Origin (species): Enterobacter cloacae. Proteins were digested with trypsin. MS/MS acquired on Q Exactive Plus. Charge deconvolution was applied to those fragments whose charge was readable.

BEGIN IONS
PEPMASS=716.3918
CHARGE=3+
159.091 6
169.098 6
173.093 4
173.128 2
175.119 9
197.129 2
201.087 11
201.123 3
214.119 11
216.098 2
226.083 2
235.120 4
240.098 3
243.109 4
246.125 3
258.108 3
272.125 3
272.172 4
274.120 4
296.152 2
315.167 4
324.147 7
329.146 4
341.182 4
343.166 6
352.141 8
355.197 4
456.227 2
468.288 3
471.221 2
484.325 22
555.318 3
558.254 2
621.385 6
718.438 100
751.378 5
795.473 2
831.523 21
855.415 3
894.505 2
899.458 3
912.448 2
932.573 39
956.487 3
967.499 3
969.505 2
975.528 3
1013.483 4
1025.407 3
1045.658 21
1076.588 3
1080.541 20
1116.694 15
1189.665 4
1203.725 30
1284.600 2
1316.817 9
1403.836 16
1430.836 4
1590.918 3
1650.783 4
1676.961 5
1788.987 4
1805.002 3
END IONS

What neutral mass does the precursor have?
First m/z − 1.00728, then × 3: 2146.154 Da.

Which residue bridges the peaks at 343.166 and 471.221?
The residue mass of glutamine (Q) is 128.059, which matches the gap of 128.055.

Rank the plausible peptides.
AAAEQSWSLSALTLPHPLVR
Posterior probability: 0.99

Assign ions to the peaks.
y6: 718.438
y8: 932.573
y11: 1203.725
y4: 484.325
y7: 831.523
y9: 1045.658
y13: 1403.836
y10: 1116.694
int(AE): 201.087
b3: 214.119
y12: 1316.817
y1: 175.119
W immonium: 159.091
y5: 621.385
b4: 343.166
y15: 1676.961
int(SW): 274.120
int(AEQ): 329.146
int(PH): 235.120
b10-18: 1013.483
a4: 315.167
int(AE-28): 173.093
int(SL): 201.123
int(AAE): 272.125
int(EQ-18): 240.098
int(SW-28): 246.125
int(EQ): 258.108
y16: 1805.002
int(QS): 216.098
int(SL-28): 173.128
y16-17^2+: 894.505
b5: 471.221
y14^2+: 795.473
b6: 558.254

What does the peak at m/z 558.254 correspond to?
Ion: b6. m/z: 558.254. Corresponds to the first 6 residues (AAAEQS), charge 1+.

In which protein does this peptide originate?
Ribosomal RNA large subunit methyltransferase H (rlmH, A0AAW6S8J0), residues 114 to 133.

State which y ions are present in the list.
y1, y4, y5, y6, y7, y8, y9, y10, y11, y12, y13, y14, y15 and y16.